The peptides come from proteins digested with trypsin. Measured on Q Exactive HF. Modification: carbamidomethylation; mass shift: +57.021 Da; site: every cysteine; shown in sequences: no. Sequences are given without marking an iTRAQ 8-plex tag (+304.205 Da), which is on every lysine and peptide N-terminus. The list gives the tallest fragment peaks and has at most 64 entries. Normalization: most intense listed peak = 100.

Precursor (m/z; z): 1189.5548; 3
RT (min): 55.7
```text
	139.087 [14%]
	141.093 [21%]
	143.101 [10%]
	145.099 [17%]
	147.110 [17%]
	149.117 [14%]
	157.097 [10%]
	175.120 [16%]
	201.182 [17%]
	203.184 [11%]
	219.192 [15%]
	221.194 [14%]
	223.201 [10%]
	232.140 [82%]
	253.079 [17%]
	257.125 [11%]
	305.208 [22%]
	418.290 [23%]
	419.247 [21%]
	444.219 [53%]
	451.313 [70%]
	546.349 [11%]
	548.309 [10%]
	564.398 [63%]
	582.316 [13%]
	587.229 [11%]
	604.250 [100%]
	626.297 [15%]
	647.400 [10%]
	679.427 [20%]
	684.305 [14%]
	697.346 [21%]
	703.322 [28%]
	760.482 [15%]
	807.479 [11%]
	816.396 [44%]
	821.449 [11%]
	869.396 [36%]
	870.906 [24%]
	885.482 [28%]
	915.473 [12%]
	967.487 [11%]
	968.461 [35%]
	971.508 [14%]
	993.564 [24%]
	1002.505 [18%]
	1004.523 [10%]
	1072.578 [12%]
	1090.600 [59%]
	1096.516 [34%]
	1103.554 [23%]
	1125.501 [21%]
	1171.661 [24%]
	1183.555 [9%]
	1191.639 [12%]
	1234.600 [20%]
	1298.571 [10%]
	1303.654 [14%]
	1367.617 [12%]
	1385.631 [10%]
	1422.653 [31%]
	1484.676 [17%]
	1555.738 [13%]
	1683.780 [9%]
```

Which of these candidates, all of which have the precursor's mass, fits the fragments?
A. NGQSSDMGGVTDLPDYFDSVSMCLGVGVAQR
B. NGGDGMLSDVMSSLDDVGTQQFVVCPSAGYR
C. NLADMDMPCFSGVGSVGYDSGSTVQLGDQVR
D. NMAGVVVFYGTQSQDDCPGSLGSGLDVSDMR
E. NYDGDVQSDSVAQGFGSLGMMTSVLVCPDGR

E, which is NYDGDVQSDSVAQGFGSLGMMTSVLVCPDGR.

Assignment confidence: 99%
Explained peaks: y1 175.120, y2 232.140, y4 444.219, y5 604.250, y6 703.322, y7 816.396, y8 915.473, y9 1002.505, y10 1103.554, y11 1234.600, y13 1422.653, b2 582.316, b3 697.346, b5 869.396, b6 968.461, b7 1096.516, b8 1183.555, b9 1298.571, b10 1385.631, b11 1484.676, b12 1555.738, b13 1683.780, y5-NH3 587.229, b10-H2O 1367.617, internal AQG 257.125